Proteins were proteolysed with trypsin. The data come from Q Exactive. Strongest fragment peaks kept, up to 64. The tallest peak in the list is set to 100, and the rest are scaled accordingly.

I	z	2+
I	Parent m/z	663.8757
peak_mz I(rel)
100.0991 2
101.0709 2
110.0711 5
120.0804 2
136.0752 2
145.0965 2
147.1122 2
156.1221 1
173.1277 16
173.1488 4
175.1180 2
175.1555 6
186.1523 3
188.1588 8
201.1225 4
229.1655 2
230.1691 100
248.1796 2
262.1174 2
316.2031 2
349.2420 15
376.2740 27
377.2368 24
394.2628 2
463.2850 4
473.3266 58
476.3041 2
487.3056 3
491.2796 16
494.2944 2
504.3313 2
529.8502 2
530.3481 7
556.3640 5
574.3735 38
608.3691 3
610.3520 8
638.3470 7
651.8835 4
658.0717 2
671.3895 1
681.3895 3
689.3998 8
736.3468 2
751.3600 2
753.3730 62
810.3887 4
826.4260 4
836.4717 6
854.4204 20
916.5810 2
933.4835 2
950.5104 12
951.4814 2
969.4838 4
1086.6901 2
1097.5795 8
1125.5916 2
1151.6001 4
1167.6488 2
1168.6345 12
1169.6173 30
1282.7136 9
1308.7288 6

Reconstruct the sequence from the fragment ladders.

The uncharged mass of the precursor at m/z 663.8757 (2+) is 1325.737 Da.

y series read C-terminus first; origin at water plus a proton (19.018):
y1 376.2740: +357.2562 = K(+229.16)
y2 473.3266: +97.0526 = P
y3 574.3735: +101.0469 = T
y4 689.3998: +115.0263 = D
y5 836.4717: +147.0719 = F
y6 950.5104: +114.0387 = N
MH+ exceeds the last y ion by 376.23, corresponding to F with the terminal +229.16

b ladder, read from the N-terminal end, beginning with a proton (1.007):
b1 377.2368: +376.2295 = F with the terminal +229.16
b2 491.2796: +114.0428 = N
b3 638.3470: +147.0674 = F
b4 753.3730: +115.0260 = D
b5 854.4204: +101.0474 = T
b6 951.4814: +97.0610 = P
Between the last b ion and the whole peptide (MH+ - H2O): 357.25 = K(+229.16)

The assignment is (tmt)-FNFDTPK(tmt), and calculation gives its mass as 1325.739 Da.

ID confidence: 99%
Fragment matches:
376.27: y1
473.33: y2
574.37: y3
689.40: y4
836.47: y5
950.51: y6
377.24: b1
491.28: b2
638.35: b3
753.37: b4
854.42: b5
951.48: b6
556.36: y3-H2O
671.39: y4-H2O
736.35: b4-NH3
349.24: a1
463.29: a2
610.35: a3
826.43: a5
262.12: internal-NF
120.08: immonium F
230.17: whole tag